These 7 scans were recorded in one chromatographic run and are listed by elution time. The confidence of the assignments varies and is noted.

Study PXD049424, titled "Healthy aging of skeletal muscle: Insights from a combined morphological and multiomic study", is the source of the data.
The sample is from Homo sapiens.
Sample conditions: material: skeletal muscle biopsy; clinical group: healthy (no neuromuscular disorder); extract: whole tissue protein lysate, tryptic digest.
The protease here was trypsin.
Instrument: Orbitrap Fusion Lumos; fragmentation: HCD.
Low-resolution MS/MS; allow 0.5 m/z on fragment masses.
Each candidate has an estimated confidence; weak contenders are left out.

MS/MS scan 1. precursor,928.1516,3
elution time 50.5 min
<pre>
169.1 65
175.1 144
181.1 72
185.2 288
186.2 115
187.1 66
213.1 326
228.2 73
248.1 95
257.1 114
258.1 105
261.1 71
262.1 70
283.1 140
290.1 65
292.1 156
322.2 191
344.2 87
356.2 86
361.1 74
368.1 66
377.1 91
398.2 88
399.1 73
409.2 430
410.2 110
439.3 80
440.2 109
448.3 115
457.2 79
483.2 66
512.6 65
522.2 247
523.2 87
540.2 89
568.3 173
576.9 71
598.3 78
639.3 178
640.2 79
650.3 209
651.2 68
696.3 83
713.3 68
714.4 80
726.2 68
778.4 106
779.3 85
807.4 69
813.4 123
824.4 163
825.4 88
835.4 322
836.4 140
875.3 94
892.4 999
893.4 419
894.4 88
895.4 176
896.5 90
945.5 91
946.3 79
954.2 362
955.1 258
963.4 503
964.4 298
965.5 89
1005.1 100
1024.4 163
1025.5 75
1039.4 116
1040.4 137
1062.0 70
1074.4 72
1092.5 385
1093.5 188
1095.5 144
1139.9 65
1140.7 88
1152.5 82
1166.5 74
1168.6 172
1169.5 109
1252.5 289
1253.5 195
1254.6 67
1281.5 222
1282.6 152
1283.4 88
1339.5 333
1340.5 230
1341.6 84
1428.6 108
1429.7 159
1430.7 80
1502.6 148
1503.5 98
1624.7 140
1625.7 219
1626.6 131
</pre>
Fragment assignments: {"954.2": "y(17)++", "213.1": "b(2)", "185.2": "a(2)", "1625.7": "y(14)", "895.4": "y(24)+++", "1429.7": "y(12)", "1040.4": "y(9)", "1626.6": "y(14) 13C", "813.4": "y(14)++", "1005.1": "y(18)++", "875.3": "b(8)", "398.2": "y(3)", "1152.5": "y(10)-NH3", "1430.7": "y(12) 13C", "598.3": "y(5)", "261.1": "y(2)", "1062.0": "y(19)++", "807.4": "b(15)++", "726.2": "y(6)"}
Suggested sequence: VIYQGVNTPGQPVFLEGQQ[Deamidated]QSLHNK, speculative or VIYQGVNTPGQPVFLEGQQQSLHNK with an M+1 precursor, speculative or VIYQGVNTPGQPVFLEGQ[Deamidated]QQSLHNK, speculative or VIYQGVNTPGQPVFLEGQQQ[Deamidated]SLHNK, speculative

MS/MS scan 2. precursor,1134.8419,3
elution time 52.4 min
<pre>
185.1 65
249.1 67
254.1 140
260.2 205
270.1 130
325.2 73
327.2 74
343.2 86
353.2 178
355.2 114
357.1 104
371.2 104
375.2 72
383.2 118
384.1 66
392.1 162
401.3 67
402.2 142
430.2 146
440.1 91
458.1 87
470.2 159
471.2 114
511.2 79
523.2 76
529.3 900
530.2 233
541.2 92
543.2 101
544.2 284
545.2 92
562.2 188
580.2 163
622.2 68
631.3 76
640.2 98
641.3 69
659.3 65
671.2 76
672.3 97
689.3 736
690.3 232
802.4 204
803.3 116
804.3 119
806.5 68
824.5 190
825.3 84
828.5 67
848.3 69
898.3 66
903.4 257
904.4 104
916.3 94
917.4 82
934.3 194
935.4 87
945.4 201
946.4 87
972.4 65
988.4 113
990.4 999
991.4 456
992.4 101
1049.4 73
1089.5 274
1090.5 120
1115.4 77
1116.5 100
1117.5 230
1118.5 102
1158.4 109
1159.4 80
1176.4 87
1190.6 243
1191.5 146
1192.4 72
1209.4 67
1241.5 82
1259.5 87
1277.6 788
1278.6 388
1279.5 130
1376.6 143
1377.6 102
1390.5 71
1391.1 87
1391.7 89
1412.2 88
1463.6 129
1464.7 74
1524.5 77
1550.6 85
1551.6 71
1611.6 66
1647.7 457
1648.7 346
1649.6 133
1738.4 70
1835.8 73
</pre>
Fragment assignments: {"990.4": "y(9)", "529.3": "y(5)", "1277.6": "y(12)", "689.3": "y(6)", "1647.7": "y(16)", "991.4": "y(9) 13C", "1278.6": "y(12) 13C", "1648.7": "y(16) 13C", "1089.5": "y(10)", "903.4": "y(8)", "1190.6": "y(11)", "530.2": "y(5) 13C", "690.3": "y(6) 13C", "260.2": "y(2)", "802.4": "y(7)", "934.3": "b(10)", "824.5": "y(16)++", "562.2": "b(6)-H2O", "580.2": "b(6)", "392.1": "b(4)", "1191.5": "y(11) 13C", "1376.6": "y(13)", "1463.6": "y(14)", "1090.5": "y(10) 13C", "357.1": "y(3)-H2O", "904.4": "y(8) 13C", "1377.6": "y(13) 13C", "672.3": "y(6)-NH3", "916.3": "b(10)-H2O", "1259.5": "y(12)-H2O", "935.4": "b(10) 13C", "511.2": "y(5)-H2O", "671.2": "y(6)-H2O", "1464.7": "y(14) 13C", "1049.4": "b(11)", "1835.8": "y(18)", "375.2": "y(3)", "1209.4": "b(12)", "972.4": "y(9)-H2O"}
Suggested sequence: SSGC[Carbamidomethyl]STPSGIDC[Carbamidomethyl]GSGRSTPSSVSTVSTIC[Carbamidomethyl]PGDLK with an M+1 precursor, firm

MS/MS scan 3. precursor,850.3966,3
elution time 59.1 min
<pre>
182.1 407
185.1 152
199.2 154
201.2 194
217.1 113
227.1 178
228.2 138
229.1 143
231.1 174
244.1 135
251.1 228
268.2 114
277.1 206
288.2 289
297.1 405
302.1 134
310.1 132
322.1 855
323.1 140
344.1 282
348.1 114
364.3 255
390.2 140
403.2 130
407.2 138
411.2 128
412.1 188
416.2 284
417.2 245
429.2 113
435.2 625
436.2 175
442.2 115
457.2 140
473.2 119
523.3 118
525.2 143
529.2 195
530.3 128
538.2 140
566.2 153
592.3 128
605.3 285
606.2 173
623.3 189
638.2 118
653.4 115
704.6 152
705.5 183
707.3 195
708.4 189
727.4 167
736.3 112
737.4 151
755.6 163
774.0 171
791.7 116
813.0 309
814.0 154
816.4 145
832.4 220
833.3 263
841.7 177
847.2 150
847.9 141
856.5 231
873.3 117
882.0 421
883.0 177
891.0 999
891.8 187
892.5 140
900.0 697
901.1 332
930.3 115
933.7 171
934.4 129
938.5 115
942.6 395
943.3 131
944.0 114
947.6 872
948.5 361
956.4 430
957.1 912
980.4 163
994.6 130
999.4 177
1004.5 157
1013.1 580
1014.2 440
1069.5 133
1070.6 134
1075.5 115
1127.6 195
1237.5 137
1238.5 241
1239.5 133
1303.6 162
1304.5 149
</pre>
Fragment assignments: {"891.0": "b(18)-H2O++", "947.6": "b(19)-H2O++", "900.0": "b(18)++", "1013.1": "b(20)++", "956.4": "b(19)++", "182.1": "y(1)", "297.1": "y(2)", "813.0": "b(16)++", "1238.5": "b(12)", "856.5": "b(17)++", "707.3": "b(7)", "412.1": "y(3)", "755.6": "b(15)++", "525.2": "y(4)", "1069.5": "b(21)++", "1239.5": "b(12) 13C", "411.2": "b(5)-H2O", "592.3": "b(6)", "638.2": "y(5)", "429.2": "b(5)"}
Suggested sequence: KAASAYDYGSSHGLTDSSLLLDDY, firm

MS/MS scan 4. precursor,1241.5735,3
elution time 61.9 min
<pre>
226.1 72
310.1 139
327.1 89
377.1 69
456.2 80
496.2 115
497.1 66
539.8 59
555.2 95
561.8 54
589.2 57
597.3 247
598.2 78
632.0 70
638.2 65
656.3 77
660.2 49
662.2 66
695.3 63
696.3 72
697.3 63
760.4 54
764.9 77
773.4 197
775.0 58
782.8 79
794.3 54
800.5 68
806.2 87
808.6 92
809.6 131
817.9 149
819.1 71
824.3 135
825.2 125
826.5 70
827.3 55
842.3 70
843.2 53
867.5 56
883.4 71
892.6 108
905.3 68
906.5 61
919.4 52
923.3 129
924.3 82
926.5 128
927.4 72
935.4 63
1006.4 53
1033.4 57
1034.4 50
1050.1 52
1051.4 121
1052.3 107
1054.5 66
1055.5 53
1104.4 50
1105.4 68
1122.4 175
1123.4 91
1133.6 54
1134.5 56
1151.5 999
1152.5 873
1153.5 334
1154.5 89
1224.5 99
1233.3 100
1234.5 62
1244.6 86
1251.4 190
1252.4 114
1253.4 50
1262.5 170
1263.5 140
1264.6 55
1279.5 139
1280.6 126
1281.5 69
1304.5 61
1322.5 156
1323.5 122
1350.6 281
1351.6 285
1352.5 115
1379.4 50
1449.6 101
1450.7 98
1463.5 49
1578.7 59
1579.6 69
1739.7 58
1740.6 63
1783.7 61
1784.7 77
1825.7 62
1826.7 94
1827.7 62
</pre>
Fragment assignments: {"1151.5": "y(9)", "1152.5": "y(9) 13C", "1351.6": "y(11)", "597.3": "y(4)", "1251.4": "b(11)", "1122.4": "b(10)", "1262.5": "y(10)-H2O", "1322.5": "b(12)", "817.9": "b(16)-H2O++", "310.1": "y(2)", "824.3": "b(7)", "923.3": "b(8)", "926.5": "y(7)", "1323.5": "b(12) 13C", "1051.4": "b(9)", "496.2": "y(3)", "1352.5": "y(11) 13C", "1252.4": "b(11) 13C", "892.6": "b(17)++", "1449.6": "b(27)++", "1826.7": "y(15)", "1123.4": "b(10) 13C", "327.1": "b(3)-H2O", "806.2": "b(7)-H2O", "924.3": "b(8) 13C", "598.2": "y(4) 13C", "1784.7": "b(17) 13C", "927.4": "y(7) 13C", "696.3": "y(5)", "883.4": "b(17)-H2O++", "1579.6": "y(13)", "1105.4": "b(10)-NH3", "905.3": "b(8)-H2O", "1054.5": "y(8)", "695.3": "b(6)", "1740.6": "y(14) 13C", "1827.7": "y(15) 13C", "1304.5": "b(12)-H2O", "1783.7": "b(17)", "1739.7": "y(14)", "1033.4": "b(9)-H2O", "1134.5": "y(9)-NH3", "561.8": "b(10)++", "1133.6": "y(9)-H2O", "1055.5": "y(8) 13C", "1104.4": "b(10)-H2O", "1379.4": "b(13)", "1463.5": "b(14)-NH3"}
Suggested sequence: EQSVHNEVQAEAGTTAMLSC[Carbamidomethyl]EVAQ[Deamidated]PQTEVTWYK, tentative or EQSVHNEVQAEAGTTAMLSC[Carbamidomethyl]EVAQPQ[Deamidated]TEVTWYK, speculative or EQSVHNEVQAEAGTTAMLSC[Carbamidomethyl]EVAQPQTEVTWYK with an M+1 precursor, speculative

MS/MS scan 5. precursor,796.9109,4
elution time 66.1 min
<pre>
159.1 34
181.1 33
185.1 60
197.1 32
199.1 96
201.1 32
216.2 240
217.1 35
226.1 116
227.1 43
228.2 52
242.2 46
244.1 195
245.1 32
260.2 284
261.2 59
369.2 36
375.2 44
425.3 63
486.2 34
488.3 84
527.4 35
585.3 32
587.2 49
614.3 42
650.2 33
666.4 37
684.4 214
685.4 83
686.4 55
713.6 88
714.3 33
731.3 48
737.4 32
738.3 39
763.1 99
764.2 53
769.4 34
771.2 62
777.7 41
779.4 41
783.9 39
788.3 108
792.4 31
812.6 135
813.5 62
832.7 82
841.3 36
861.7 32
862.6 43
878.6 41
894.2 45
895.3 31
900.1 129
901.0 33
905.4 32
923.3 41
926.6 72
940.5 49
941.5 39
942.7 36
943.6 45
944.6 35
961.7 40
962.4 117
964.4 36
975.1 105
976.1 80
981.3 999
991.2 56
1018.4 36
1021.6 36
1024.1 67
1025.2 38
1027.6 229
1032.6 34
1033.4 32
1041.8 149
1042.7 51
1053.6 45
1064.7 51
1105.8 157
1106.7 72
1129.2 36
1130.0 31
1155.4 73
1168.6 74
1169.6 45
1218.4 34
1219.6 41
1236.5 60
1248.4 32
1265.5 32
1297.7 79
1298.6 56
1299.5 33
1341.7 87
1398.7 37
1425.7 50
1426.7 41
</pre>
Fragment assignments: {"981.3": "y(26)+++", "260.2": "y(2)", "216.2": "a(2)", "684.4": "y(6)", "244.1": "b(2)", "1105.8": "y(19)++", "1041.8": "y(18)++", "812.6": "y(7) or y(14)++", "226.1": "b(2)-H2O", "763.1": "y(13)++", "713.6": "y(12)++", "488.3": "y(4)", "685.4": "y(6) 13C", "832.7": "y(21)+++", "1297.7": "y(11)", "1168.6": "y(10)", "926.6": "y(16)++", "1298.6": "y(11) 13C", "991.2": "y(17)++", "940.5": "y(8)", "242.2": "y(2)-H2O", "1053.6": "y(9)", "1169.6": "y(10) 13C", "375.2": "y(3)", "666.4": "y(6)-H2O", "159.1": "Imm-W"}
Suggested sequence: NEGGESDWVKTEEVVVKEDLQKPVLDLK with an M+1 precursor, speculative or N[Deamidated]EGGESDWVKTEEVVVKEDLQKPVLDLK, speculative

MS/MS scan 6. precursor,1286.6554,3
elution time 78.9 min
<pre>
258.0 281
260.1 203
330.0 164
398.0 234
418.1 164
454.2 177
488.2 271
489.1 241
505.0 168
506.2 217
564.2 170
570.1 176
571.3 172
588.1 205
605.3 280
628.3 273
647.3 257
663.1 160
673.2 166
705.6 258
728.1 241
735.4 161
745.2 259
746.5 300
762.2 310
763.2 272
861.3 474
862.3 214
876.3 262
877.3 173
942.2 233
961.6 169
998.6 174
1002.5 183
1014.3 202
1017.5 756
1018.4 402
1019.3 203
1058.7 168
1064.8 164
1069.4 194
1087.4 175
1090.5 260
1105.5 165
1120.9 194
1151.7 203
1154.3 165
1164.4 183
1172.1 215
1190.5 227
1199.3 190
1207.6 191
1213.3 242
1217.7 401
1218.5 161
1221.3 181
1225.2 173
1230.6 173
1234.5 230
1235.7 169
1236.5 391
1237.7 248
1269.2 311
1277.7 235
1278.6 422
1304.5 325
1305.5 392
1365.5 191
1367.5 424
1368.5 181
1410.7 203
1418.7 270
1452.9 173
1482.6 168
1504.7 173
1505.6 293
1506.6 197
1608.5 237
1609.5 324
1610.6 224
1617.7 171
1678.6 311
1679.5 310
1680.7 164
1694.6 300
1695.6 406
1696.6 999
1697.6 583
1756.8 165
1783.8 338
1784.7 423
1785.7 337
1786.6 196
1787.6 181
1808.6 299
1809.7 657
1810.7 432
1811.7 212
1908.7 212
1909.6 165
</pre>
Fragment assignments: {"1017.5": "y(10)", "861.3": "y(8)", "1784.7": "b(18)", "1018.4": "y(10) 13C", "1217.7": "y(12)", "1785.7": "b(18) 13C", "1304.5": "y(13)", "762.2": "y(7)", "745.2": "y(7)-NH3", "1277.7": "b(25)++", "398.0": "b(4)-NH3", "862.3": "y(8) 13C", "1410.7": "b(14)", "1120.9": "b(22)++", "1221.3": "b(24)++", "1504.7": "y(15)", "1617.7": "y(16)", "505.0": "b(10)++", "1218.5": "y(12) 13C"}
Suggested sequence: VN[Deamidated]VTVRPGLAMALSGSTEPC[Carbamidomethyl]AQLSISSIGVVGTAEDNR, speculative or VNVTVRPGLAMALSGSTEPC[Carbamidomethyl]AQLSISSIGVVGTAEDN[Deamidated]R, speculative or VNVTVRPGLAMALSGSTEPC[Carbamidomethyl]AQLSISSIGVVGTAEDNR with an M+1 precursor, speculative or VNVTVRPGLAMALSGSTEPC[Carbamidomethyl]AQ[Deamidated]LSISSIGVVGTAEDNR, speculative

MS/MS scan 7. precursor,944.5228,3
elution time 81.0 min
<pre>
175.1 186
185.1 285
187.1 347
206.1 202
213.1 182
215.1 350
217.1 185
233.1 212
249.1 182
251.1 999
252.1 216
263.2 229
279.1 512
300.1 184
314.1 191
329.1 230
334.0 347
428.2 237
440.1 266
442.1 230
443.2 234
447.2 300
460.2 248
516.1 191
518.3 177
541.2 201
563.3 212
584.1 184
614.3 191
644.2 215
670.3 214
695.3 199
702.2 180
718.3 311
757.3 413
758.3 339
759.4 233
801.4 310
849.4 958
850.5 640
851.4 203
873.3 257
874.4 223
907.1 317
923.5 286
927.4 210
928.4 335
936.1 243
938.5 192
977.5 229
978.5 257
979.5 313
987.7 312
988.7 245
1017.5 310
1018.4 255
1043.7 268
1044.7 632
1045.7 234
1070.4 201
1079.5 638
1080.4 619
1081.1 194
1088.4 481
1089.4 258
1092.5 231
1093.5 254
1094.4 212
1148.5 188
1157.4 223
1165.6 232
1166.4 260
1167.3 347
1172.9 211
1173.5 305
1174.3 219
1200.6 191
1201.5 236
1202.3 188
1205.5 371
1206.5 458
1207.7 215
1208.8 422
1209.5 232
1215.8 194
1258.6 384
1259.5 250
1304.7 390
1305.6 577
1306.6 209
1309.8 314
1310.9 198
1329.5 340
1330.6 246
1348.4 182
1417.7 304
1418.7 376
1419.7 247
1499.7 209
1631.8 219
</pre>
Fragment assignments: {"251.1": "y(5)++", "849.4": "y(9)", "850.5": "y(9) 13C", "1044.7": "y(20)++", "1208.8": "y(24)++", "1304.7": "y(13)", "1205.5": "y(12)", "215.1": "b(2)", "187.1": "a(2)", "928.4": "b(18)++", "907.1": "y(27)+++", "1173.5": "y(23)++", "1417.7": "y(14)", "923.5": "y(18)++", "1166.4": "b(23)++", "873.3": "y(17)++ or y(26)+++", "1092.5": "y(11)", "329.1": "b(3)", "977.5": "y(10)", "1631.8": "y(16)", "1070.4": "b(11)-NH3", "695.3": "y(7)", "938.5": "precursor-H2O+++", "1200.6": "b(12)"}
Suggested sequence: LTNSAGEAIETLN[Deamidated]VIVLDKPGPPTGPVK, tentative or LTNSAGEAIETLNVIVLDKPGPPTGPVK with an M+1 precursor, speculative